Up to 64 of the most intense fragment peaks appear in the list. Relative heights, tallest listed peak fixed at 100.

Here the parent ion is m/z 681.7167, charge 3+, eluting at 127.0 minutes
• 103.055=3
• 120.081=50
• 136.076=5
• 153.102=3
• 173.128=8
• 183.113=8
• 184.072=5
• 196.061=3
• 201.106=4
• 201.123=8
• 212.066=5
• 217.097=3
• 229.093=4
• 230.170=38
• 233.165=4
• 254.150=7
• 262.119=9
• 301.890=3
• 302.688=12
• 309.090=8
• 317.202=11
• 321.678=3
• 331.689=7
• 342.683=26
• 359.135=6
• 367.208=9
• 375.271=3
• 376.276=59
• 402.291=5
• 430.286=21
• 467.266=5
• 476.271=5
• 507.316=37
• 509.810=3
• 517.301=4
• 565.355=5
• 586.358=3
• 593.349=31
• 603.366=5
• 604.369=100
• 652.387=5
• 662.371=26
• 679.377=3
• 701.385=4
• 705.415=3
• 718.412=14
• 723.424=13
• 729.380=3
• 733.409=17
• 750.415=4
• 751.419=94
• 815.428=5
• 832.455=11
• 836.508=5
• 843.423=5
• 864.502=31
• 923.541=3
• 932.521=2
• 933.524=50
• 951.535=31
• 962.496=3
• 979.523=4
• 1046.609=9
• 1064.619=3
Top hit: [TMT6plex]-SLYSAISLFNNPMK[TMT6plex] [0.99]
Modifications: a TMT 6/10/11-plex tag on the N-terminus and a TMT 6/10/11-plex tag on K14
Chemical formula: C88[13C]8H153N19[15N]2O25S
Monoisotopic mass: 2042.1276 Da
Mass error: +0.3 ppm
Source protein: Asporin (Aspn, Q99MQ4)
Residues: 335-348
Taxon: Mus musculus
Fragment annotation: 120.081 (Imm-F); 136.076 (Imm-Y); 173.128 (IS-28 internal); 183.113 (IS-18 internal); 201.123 (IS internal); 229.093 (NN internal); 230.170 (tag ion); 262.119 (FN internal); 302.688 (y3^2); 317.202 (b1); 376.276 (y1); 402.291 (a2); 430.286 (b2); 507.316 (y2); 565.355 (a3); 586.358 (y3-18); 593.349 (b3); 604.369 (y3); 662.371 (b4-18); 701.385 (y4-17); 718.412 (y4); 723.424 (a5); 733.409 (b5-18); 751.419 (b5); 815.428 (y5-17); 832.455 (y5); 836.508 (a6); 864.502 (b6); 923.541 (a7); 933.524 (b7-18); 951.535 (b7); 962.496 (y6-17); 979.523 (y6); 1046.609 (b8-18); 1064.619 (b8)

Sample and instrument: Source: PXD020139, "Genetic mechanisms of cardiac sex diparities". The sample analysed here came from Mus musculus. Proteolytic enzyme: trypsin. The instrument in this experiment was Q Exactive HF; ions were fragmented by HCD.